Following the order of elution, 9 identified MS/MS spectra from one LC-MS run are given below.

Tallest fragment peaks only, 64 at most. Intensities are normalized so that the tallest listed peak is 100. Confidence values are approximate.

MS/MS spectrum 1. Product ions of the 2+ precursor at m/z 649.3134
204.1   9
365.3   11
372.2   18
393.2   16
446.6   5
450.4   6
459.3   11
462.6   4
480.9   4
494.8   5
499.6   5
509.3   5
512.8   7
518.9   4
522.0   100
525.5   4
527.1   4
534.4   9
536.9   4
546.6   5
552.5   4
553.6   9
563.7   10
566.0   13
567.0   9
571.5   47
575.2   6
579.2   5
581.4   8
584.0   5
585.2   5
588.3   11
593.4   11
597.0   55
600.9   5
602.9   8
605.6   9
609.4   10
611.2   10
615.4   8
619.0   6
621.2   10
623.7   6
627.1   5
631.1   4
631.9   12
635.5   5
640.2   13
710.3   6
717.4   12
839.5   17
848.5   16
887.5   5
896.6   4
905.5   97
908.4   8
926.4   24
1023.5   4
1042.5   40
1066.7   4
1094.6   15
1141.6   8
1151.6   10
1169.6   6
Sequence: GVVHGMEESPAGK
P(correct): 0.99
Marked peaks: 204.1 -> y2, 365.3 -> a4, 372.2 -> y4, 393.2 -> b4, 450.4 -> b5, 459.3 -> y5, 522.0 -> y10++, 571.5 -> y11++, 581.4 -> b6, 588.3 -> y6, 640.2 -> precursor-H2O++, 710.3 -> b7, 717.4 -> y7, 839.5 -> b8, 848.5 -> y8, 887.5 -> y9-H2O, 905.5 -> y9, 908.4 -> b9-H2O, 926.4 -> b9, 1023.5 -> b10, 1042.5 -> y10, 1094.6 -> b11, 1141.6 -> y11, 1151.6 -> b12

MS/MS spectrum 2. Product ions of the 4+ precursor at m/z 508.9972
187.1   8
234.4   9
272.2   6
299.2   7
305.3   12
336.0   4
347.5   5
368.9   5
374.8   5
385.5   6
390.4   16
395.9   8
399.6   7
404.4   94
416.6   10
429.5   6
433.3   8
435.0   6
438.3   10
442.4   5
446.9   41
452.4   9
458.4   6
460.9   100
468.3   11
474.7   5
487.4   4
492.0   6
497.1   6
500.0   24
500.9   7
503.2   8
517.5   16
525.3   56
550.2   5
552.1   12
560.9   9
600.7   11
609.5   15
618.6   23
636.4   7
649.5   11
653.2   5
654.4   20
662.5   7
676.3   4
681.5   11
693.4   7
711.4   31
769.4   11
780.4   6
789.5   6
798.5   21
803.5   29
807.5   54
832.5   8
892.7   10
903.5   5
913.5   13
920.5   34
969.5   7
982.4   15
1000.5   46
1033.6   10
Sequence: LRHDNGNIISDSGEGYASK
P(correct): 0.99
Marked peaks: 305.3 -> y3, 404.4 -> b7++, 460.9 -> b8++ or b13+++, 468.3 -> y4, 517.5 -> b9++, 525.3 -> y5, 560.9 -> b10++, 600.7 -> b17+++, 609.5 -> b11-H2O++, 618.6 -> b11++, 654.4 -> y6, 676.3 -> b6-NH3, 681.5 -> b13-H2O++, 711.4 -> y7, 780.4 -> y8-H2O, 789.5 -> b7-H2O, 798.5 -> y8, 807.5 -> b7, 903.5 -> b8-NH3, 913.5 -> y9, 920.5 -> b8, 982.4 -> y10-H2O, 1000.5 -> y10, 1033.6 -> b9

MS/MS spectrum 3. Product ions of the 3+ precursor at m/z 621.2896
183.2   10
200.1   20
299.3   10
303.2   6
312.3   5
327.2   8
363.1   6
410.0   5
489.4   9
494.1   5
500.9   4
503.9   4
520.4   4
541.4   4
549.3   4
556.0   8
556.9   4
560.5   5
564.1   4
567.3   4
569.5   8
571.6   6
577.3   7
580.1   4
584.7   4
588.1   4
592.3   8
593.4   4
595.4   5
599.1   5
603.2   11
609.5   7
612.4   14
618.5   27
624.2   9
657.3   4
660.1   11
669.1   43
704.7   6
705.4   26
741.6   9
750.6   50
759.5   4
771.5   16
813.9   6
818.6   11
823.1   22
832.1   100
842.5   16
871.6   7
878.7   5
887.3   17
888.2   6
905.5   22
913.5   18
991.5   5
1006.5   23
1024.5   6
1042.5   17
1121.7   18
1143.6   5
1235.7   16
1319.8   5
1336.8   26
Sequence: AQYYTNDTSLSEADRK
P(correct): 0.99
Marked peaks: 183.2 -> b2-NH3, 200.1 -> b2, 303.2 -> y2, 363.1 -> b3, 410.0 -> y7++, 489.4 -> y4, 500.9 -> y13+++, 503.9 -> y9++, 618.5 -> y5, 660.1 -> y12-H2O++, 669.1 -> y12++, 705.4 -> y6, 741.6 -> b6 or y13-H2O++, 750.6 -> y13++, 771.5 -> b14-H2O++, 818.6 -> y7, 823.1 -> y14-H2O++, 832.1 -> y14++, 905.5 -> y8, 1006.5 -> y9, 1121.7 -> y10, 1235.7 -> y11, 1336.8 -> y12

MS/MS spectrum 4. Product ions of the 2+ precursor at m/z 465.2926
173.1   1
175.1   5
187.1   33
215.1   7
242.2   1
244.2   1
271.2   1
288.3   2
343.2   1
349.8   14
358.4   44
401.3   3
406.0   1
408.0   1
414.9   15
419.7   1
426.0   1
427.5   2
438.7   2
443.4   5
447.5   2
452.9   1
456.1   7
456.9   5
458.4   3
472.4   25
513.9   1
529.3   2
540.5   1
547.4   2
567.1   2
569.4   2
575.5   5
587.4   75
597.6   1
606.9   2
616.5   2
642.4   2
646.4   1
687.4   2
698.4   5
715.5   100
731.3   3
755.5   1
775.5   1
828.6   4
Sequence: TLKDAIIR
P(correct): 0.99
Marked peaks: 175.1 -> y1, 187.1 -> a2, 215.1 -> b2, 288.3 -> y2, 358.4 -> y6++, 401.3 -> y3, 414.9 -> y7++, 458.4 -> b4, 472.4 -> y4, 529.3 -> b5, 587.4 -> y5, 642.4 -> b6, 698.4 -> y6-NH3, 715.5 -> y6, 828.6 -> y7

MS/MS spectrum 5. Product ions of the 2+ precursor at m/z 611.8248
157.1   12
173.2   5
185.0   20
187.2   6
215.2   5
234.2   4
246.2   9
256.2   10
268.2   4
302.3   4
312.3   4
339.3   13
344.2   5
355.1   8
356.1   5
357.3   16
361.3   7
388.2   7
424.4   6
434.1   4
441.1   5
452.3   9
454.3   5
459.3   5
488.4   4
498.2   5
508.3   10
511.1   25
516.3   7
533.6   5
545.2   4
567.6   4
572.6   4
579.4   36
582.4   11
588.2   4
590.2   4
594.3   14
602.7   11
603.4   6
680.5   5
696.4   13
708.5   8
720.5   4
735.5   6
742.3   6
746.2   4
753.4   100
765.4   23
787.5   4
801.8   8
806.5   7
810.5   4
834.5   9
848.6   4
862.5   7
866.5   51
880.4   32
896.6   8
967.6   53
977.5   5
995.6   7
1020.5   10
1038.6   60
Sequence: ALATIGNAGGYSK
P(correct): 0.99
Marked peaks: 157.1 -> a2, 185.0 -> b2, 234.2 -> y2, 256.2 -> b3, 339.3 -> b4-H2O, 357.3 -> b4, 452.3 -> b5-H2O, 454.3 -> y4, 582.4 -> y6, 602.7 -> precursor-H2O++, 696.4 -> y7, 735.5 -> y8-H2O, 753.4 -> y8, 848.6 -> y9-H2O, 866.5 -> y9, 967.6 -> y10, 1020.5 -> y11-H2O, 1038.6 -> y11

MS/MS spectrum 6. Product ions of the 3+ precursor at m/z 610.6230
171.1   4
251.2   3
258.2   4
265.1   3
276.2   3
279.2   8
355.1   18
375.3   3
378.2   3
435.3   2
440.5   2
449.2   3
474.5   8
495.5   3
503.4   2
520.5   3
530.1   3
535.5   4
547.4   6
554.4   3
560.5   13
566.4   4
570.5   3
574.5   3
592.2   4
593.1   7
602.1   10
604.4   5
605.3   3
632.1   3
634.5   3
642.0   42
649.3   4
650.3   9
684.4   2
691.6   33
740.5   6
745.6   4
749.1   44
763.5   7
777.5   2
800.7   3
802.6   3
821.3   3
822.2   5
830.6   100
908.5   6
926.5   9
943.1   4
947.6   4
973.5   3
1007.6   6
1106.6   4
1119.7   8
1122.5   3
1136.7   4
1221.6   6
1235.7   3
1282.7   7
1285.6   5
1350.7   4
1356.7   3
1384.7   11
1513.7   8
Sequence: GIYDVYGDDRETAVEK
P(correct): 0.99
Marked peaks: 171.1 -> b2, 258.2 -> y2-H2O, 276.2 -> y2, 355.1 -> y9+++, 375.3 -> y3, 449.2 -> b4, 474.5 -> y8++, 547.4 -> y5, 560.5 -> y10++, 642.0 -> y11++, 691.6 -> y12++, 749.1 -> y13++, 830.6 -> y14++, 947.6 -> y8, 1119.7 -> y10, 1136.7 -> b10-H2O, 1282.7 -> y11, 1384.7 -> b12

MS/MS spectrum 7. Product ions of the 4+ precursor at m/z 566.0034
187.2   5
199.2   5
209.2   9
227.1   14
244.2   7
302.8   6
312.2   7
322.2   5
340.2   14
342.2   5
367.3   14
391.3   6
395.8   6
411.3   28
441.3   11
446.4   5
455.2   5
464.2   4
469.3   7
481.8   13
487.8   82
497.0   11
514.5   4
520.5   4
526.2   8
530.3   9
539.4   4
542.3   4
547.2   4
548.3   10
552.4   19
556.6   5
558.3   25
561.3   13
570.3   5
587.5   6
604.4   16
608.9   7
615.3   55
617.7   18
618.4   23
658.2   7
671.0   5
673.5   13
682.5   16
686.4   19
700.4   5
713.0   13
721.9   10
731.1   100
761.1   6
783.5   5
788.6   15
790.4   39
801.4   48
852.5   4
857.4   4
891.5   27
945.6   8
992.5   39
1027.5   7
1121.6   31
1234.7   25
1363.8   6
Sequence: HAMAFGADPELETTGEYEHR
P(correct): 0.99
Marked peaks: 209.2 -> b2, 302.8 -> y4++, 322.2 -> b3-H2O, 340.2 -> b3, 367.3 -> y5++, 395.8 -> y6++, 411.3 -> b4, 441.3 -> y3, 446.4 -> y7++, 487.8 -> y12+++, 497.0 -> y8++, 514.5 -> b10++, 526.2 -> y13+++, 530.3 -> a5, 558.3 -> b5, 561.3 -> y9++, 604.4 -> y4, 608.9 -> y10-H2O++, 615.3 -> b6, 617.7 -> y10++ or y16+++, 673.5 -> y11-H2O++, 682.5 -> y11++, 686.4 -> b7, 721.9 -> y12-H2O++, 731.1 -> y12++, 783.5 -> b8-H2O, 788.6 -> y13++, 790.4 -> y6, 801.4 -> b8, 852.5 -> y15++, 891.5 -> y7, 992.5 -> y8, 1027.5 -> b10, 1121.6 -> y9, 1234.7 -> y10, 1363.8 -> y11

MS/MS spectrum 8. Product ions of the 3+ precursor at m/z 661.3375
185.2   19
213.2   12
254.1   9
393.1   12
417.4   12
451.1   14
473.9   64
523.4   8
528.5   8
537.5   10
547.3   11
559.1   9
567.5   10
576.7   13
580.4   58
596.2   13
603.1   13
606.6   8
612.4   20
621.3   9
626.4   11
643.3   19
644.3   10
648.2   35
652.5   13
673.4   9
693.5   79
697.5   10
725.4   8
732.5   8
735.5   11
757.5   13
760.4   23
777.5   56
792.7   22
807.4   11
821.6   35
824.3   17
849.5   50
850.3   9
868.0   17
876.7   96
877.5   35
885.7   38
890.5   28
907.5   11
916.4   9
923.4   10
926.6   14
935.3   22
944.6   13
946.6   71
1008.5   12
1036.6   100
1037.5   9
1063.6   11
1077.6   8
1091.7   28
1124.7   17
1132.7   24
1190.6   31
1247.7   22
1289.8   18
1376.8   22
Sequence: IVEGAHENGEPGVIYLER
P(correct): 0.99
Marked peaks: 185.2 -> a2, 213.2 -> b2, 417.4 -> y3, 473.9 -> y8++, 528.5 -> y14+++, 567.5 -> b11++, 580.4 -> y4, 596.2 -> b12++, 693.5 -> y5, 792.7 -> y14++, 849.5 -> y7, 850.3 -> y7 isotope, 885.7 -> y16++, 907.5 -> b9, 935.3 -> y17++, 946.6 -> y8, 1036.6 -> b10, 1037.5 -> b10 isotope, 1132.7 -> y10, 1190.6 -> b12, 1289.8 -> b13

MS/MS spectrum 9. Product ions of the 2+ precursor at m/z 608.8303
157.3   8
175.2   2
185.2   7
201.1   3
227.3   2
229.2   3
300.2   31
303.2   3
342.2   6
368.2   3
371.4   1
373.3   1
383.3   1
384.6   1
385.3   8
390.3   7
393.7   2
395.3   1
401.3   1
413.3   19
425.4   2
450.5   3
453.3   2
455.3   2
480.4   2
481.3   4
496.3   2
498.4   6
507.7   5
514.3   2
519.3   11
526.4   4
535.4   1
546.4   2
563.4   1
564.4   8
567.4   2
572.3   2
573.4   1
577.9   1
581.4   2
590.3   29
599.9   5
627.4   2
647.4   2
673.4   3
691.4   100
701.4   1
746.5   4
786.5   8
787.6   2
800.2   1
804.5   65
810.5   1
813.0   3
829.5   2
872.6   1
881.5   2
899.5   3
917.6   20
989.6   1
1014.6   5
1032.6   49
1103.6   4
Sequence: ALDLLTAESGAR
P(correct): 0.99
Marked peaks: 185.2 -> b2, 229.2 -> y2-NH3, 300.2 -> b3, 303.2 -> y3, 385.3 -> a4, 390.3 -> y4, 413.3 -> b4, 498.4 -> a5, 519.3 -> y5, 526.4 -> b5, 564.4 -> y11-H2O++, 572.3 -> y6-H2O, 590.3 -> y6, 599.9 -> precursor-H2O++, 627.4 -> b6, 673.4 -> y7-H2O, 691.4 -> y7, 786.5 -> y8-H2O, 787.6 -> y8-H2O isotope, 804.5 -> y8, 899.5 -> y9-H2O, 917.6 -> y9, 1032.6 -> y10

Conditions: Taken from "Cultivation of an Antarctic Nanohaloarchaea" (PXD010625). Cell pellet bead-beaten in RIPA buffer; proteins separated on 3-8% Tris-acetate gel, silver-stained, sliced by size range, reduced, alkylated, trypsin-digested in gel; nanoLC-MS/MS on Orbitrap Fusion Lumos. The sample: run type: fraction series; organism: Candidatus Nanohaloarchaeum antarcticus with Halorubrum lacusprofundi (enrichment co-culture); material: cells (whole cell protein extract); extract: SDS-PAGE gel slice, in-gel trypsin digest; fraction: gel slice 175-315 kDa. The protease here was trypsin. The spectra were recorded on Orbitrap Fusion Lumos. The fragment scans are low resolution (about ±0.5 m/z).